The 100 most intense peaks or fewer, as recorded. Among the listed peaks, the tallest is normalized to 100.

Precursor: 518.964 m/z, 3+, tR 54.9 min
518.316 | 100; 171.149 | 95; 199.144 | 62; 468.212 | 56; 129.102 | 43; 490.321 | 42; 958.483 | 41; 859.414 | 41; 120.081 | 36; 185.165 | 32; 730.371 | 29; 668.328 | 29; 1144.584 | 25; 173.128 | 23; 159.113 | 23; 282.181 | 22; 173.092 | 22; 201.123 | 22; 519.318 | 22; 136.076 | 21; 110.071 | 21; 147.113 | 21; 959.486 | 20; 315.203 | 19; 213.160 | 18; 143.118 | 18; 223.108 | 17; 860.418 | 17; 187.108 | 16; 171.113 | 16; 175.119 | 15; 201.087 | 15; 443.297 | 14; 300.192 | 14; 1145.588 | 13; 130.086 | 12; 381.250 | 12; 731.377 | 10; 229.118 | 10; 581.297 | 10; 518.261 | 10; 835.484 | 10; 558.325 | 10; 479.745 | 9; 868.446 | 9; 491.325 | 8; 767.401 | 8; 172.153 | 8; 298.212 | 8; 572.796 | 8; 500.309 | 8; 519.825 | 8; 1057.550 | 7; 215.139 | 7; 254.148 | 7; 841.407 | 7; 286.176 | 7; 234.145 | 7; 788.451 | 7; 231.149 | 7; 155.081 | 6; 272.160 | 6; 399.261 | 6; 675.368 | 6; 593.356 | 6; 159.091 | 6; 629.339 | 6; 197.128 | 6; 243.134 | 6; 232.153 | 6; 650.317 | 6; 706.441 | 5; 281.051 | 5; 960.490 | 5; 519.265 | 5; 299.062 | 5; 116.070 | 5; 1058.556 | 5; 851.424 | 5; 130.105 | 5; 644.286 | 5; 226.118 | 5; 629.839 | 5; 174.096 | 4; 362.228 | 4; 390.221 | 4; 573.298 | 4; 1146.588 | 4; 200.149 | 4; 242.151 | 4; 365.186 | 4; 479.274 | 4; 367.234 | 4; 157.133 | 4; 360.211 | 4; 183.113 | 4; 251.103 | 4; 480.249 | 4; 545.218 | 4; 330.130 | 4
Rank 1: VVVLSVVEGDDKPAK (confidence 99%)
Modifications: none
Elemental formula: C69H119N17O23
Share of listed intensity explained: 44%
Backbone bonds with an ion: 11 of 14
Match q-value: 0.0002
Neutral mass: 1553.870 Da
Fragment ions: 147.113 [y_1+]; 315.203 [y_3+]; 443.297 [y_4+]; 558.325 [y_5+]; 730.371 [y_7+]; 859.414 [y_8+]; 958.483 [y_9+]; 479.745 [y_9++]; 1057.550 [y_10+]; 1144.584 [y_11+]; 572.796 [y_11++]; 629.339 [y_12++]; 199.144 [b_2+]; 298.212 [b_3+]; 129.102 [y_1-H2O+]; 130.086 [y_1-NH3+]; 201.123 [y_2-NH3+]; 841.407 [y_8-H2O+]; 171.149 [a_2+]; 282.181 [internal VLS-H2O]; 286.176 [internal SVV]; 300.192 [internal VLS]; 399.261 [internal VVLS]; 130.105 [y_1-H2O+ isotope]; 172.153 [a_2+ isotope]; 200.149 [b_2+ isotope]; 480.249 [y_9++ isotope]; 573.298 [y_11++ isotope]; 629.839 [y_12++ isotope]; 731.377 [y_7+ isotope]; 860.418 [y_8+ isotope]; 959.486 [y_9+ isotope]; 960.490 [y_9+ 2nd isotope]; 1058.556 [y_10+ isotope]; 1145.588 [y_11+ isotope]; 1146.588 [y_11+ 2nd isotope]

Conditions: The proteins underwent trypsin digestion. Spectra were acquired by HCD fragmentation; the instrument was Orbitrap Exploris 480.